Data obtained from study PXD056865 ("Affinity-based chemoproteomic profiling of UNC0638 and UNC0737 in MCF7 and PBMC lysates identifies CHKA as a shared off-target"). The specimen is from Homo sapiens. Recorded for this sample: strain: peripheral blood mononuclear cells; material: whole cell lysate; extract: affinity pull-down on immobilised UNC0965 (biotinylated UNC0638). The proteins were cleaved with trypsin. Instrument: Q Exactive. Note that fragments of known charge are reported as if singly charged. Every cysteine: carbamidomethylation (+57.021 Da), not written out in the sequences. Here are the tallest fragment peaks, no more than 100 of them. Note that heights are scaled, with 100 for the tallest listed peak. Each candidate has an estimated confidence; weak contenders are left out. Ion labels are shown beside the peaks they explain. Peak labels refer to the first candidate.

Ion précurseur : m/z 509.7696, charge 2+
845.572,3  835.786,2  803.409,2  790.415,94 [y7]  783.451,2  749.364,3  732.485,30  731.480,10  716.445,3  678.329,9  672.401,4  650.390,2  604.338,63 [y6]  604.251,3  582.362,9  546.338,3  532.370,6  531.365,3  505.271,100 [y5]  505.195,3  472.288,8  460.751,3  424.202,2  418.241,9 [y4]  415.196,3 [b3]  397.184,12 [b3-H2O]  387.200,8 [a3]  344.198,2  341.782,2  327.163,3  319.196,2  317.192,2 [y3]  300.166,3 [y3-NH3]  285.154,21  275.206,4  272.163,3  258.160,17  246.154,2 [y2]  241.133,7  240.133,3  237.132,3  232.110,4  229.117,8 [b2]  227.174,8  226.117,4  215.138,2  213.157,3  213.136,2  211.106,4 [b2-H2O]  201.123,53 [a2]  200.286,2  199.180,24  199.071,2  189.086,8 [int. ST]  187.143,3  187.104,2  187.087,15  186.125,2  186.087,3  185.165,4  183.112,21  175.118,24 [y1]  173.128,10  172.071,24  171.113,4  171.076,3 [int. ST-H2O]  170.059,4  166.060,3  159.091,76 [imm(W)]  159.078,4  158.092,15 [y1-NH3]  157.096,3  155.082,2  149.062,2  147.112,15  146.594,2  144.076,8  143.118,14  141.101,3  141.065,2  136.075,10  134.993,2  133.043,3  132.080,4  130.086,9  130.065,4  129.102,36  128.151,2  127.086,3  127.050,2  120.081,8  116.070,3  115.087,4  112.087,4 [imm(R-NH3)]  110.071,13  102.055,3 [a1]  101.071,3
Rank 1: EVWVSTAAR [99%]
Modifications: none | Formula: C45H71N13O14 | Calculated monoisotopic mass: 1017.5243 Da | Share of listed intensity explained: 51% | Bonds covered: 7 of 8 | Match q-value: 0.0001 | From protein: Phospholipase D1 (PLD1, Q13393) | Residues: 985-993 | Organism: Homo sapiens | Neutral mass: 1017.525 Da